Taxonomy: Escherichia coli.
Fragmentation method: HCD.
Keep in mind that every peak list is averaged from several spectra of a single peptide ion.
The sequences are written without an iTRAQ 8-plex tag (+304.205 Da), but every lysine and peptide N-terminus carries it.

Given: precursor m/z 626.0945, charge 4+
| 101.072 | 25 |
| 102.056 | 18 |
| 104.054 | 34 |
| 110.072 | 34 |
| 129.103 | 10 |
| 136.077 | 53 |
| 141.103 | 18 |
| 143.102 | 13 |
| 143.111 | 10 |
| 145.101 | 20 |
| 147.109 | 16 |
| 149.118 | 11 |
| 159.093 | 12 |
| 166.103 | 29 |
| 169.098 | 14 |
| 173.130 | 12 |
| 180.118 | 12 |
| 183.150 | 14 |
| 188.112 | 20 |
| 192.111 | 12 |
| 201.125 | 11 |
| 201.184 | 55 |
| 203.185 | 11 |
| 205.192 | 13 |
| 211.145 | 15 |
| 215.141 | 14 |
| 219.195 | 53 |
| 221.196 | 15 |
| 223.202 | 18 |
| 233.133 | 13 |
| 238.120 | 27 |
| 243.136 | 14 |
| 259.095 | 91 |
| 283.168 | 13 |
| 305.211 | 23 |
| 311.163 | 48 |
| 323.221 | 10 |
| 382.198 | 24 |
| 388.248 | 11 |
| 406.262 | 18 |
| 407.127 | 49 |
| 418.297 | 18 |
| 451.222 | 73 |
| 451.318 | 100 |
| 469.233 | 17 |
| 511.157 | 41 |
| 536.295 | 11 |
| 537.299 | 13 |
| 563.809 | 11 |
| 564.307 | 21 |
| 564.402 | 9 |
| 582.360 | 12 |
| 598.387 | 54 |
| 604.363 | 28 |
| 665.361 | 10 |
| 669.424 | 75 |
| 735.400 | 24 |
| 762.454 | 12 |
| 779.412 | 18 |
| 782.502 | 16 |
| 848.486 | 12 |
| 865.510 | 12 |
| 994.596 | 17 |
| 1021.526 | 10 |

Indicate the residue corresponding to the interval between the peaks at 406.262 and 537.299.
Delta = 131.037; match: methionine (M) (residue mass 131.040).

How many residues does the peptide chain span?
16 residues.

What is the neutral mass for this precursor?
2500.349 Da. Working: subtract the proton mass 1.00728 from the m/z, then multiply by 4.

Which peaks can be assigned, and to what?
- y1, 451.32
- y2, 582.36
- b1, 406.26
- b2, 537.30
- b3, 665.36
- b4, 779.41
- b6, 1021.53
- y2-NH3^2+, 283.17
- imm Q, 101.07
- imm E, 102.06
- imm M, 104.05
- whole tag, 305.21

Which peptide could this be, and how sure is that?
TMQNLEIELQSQLSMK (prob. 99%)

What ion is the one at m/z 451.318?
m/z 451.318 is identified as y1, representing the last residue (K), charge 1+.

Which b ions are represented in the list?
b1, b2, b3, b4 and b6.

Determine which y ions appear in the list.
y1 and y2.